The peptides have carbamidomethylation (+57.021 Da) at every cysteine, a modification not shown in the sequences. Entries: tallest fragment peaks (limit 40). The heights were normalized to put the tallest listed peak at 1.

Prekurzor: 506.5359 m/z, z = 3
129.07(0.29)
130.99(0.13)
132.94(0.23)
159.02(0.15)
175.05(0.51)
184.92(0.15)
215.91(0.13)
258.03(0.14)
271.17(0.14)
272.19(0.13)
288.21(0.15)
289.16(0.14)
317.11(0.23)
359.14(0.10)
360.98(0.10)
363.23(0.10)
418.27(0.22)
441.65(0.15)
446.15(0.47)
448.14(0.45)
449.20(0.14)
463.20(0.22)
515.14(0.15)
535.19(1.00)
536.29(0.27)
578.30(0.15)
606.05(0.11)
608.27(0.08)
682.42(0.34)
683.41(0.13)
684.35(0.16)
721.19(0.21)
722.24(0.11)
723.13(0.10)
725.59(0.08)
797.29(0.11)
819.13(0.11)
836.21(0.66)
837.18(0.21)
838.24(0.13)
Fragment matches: {"129.07": "a1", "159.02": "b2++", "175.05": "y1", "271.17": "y2-NH3", "288.21": "y2", "317.11": "b2", "360.98": "b5++", "446.15": "b3", "448.14": "y3", "449.20": "y3 isotope", "535.19": "y4", "536.29": "y4 isotope", "682.42": "y5", "683.41": "y5 isotope", "721.19": "b5", "722.24": "b5 isotope", "797.29": "y6", "836.21": "b6", "837.18": "b6 isotope"}
Peptide call: RCECDDFSCLR - 0.99
Mods: only the fixed ones
Precursor error: +0.1 ppm
Matched intensity: 66%
Backbone bonds with an ion: 8 of 10
Source protein: Integrin beta (itgb3b, Q3LTM5)
Protein positions: 547-557
Observed mass: 1516.586 Da
Residues the ladder does not order: R1-C2, C4-D5

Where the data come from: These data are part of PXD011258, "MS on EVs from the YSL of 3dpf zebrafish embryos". This sample is of Danio rerio origin. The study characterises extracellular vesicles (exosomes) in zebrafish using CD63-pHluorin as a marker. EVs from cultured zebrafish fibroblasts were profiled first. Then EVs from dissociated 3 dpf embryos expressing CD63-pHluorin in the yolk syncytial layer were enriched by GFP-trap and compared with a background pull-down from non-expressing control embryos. Digested with trypsin. Mass spectrometer: LTQ Orbitrap. Fragmentation method: HCD. Fragment masses are of low resolution, good to about 0.5 m/z.